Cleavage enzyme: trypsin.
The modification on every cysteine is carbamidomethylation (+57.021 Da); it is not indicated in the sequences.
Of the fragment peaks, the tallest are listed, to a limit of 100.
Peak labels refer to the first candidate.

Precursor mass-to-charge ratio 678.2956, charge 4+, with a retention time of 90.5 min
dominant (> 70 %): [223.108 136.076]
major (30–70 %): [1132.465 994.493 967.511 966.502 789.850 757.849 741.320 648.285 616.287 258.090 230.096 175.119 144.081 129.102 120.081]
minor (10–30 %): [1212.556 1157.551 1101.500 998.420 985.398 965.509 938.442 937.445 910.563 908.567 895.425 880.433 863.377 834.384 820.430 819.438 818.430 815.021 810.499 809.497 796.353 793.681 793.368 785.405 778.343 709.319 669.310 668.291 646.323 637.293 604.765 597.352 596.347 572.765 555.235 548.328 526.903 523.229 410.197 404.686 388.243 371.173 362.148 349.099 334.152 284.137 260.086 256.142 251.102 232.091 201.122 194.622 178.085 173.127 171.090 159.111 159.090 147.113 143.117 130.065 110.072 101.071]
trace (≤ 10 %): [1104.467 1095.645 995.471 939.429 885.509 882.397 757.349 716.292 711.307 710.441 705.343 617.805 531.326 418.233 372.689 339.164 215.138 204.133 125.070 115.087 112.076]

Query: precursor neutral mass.
In daltons, 2709.153, from (m/z − 1.00728) × 4.

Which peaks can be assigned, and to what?
- 175.119: y1+ +R
- 388.243: y3+ +GR
- 194.622: y3++
- 404.686: y7++
- 555.235: y10++ +GED
- 604.765: y11++ +V
- 648.285: y12++ +S
- 741.320: y13++ +W
- 789.850: y14++ +P
- 526.903: y14+++
- 863.377: y15++ +F
- 711.307: y19+++
- 251.102: b2+ +SY
- 716.292: b6+
- 985.398: b9+ +GPD
- 1132.465: b10+ +F
- 1104.467: b20++
- 372.689: y7-CH4SO++
- 616.287: y12-CH4SO++
- 709.319: y13-CH4SO++
- 757.849: y14-CH4SO++
- 223.108: a2+
- 371.173: PWS internal
- 101.071: imm. Q
- 110.072: imm. H
- 120.081: imm. F
- 136.076: imm. Y
- 159.090: imm. W

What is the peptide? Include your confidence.
SYQAEHGPDFPWSVGEDM[+15.9949]SADGRR, 99%

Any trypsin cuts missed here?
The enzyme failed to cut after R23, giving a count of 1.